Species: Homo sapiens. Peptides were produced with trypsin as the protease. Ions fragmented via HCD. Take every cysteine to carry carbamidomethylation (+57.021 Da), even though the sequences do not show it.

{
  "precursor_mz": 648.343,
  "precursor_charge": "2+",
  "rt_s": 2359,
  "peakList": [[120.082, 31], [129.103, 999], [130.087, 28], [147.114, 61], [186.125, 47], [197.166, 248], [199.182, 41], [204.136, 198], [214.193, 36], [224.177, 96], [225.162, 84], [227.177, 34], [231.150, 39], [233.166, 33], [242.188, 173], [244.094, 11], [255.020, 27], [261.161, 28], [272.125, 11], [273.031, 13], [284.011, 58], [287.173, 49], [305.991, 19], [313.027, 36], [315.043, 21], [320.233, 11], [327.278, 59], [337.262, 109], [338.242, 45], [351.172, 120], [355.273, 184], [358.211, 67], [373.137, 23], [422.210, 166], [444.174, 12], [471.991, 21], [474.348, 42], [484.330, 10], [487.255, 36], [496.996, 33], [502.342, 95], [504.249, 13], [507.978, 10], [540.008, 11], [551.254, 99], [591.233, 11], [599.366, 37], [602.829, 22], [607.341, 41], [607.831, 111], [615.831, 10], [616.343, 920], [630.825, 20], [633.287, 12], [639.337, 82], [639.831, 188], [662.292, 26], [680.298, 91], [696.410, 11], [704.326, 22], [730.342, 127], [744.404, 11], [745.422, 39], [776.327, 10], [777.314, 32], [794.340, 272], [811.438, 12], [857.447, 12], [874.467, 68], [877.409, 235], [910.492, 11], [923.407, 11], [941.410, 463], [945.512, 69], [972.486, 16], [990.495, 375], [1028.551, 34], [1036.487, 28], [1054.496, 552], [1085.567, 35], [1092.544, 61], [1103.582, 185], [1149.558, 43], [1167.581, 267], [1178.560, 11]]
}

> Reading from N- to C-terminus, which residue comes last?
Lysine (K)

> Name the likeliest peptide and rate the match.
KLLFNEEAM[Oxidation]GK (0.99)

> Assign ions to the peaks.
y1 at 147.114 | y2 at 204.136 | y3 at 351.172 | y4 at 422.210 | y5 at 551.254 | y6 at 680.298 | y7 at 794.340 | y8 at 941.410 | y9 at 1054.496 | y10 at 1167.581 | b2 at 242.188 | b3 at 355.273 | b4 at 502.342 | b6 at 745.422 | b7 at 874.467 | b8 at 945.512 | b9 at 1092.544 | b10 at 1149.558 | y1-H2O at 129.103 | y1-NH3 at 130.087 | y2-H2O at 186.125 | y3-CH4SO at 287.173 | y4-CH4SO at 358.211 | y5-CH4SO at 487.255 | y6-H2O at 662.292 | y7-CH4SO at 730.342 | y7-H2O at 776.327 | y7-NH3 at 777.314 | y8-CH4SO at 877.409 | y8-H2O at 923.407 | y9-CH4SO at 990.495 | y9-H2O at 1036.487 | y10-CH4SO at 1103.582 | b2-H2O at 224.177 | b2-NH3 at 225.162 | b3-H2O at 337.262 | b3-NH3 at 338.242 | b4-H2O at 484.330 | b7-NH3 at 857.447 | b9-CH4SO at 1028.551 | b10-CH4SO at 1085.567 | a2 at 214.193 | a3 at 327.278 | a4 at 474.348 | parent-CH4SO^2 at 616.343 | parent-H2O^2 at 639.337 | parent-NH3^2 at 639.831 | internal LL-CO at 199.182 | internal LL at 227.177 | internal LF-CO at 233.166 | internal NE at 244.094 | internal LF at 261.161 | internal NEE at 373.137 | internal NEEA at 444.174 | internal LFNE at 504.249 | imm F at 120.082

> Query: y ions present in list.
y1, y2, y3, y4, y5, y6, y7, y8, y9 and y10.

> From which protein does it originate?
T-complex protein 11-like protein 2 (TCP11L2, Q8N4U5), residues 501 to 511.

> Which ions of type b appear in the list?
b2, b3, b4, b6, b7, b8, b9 and b10.

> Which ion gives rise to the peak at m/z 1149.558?
The peak at m/z 1149.558 belongs to b10, i.e. the first 10 residues (KLLFNEEAMG), charge 1+.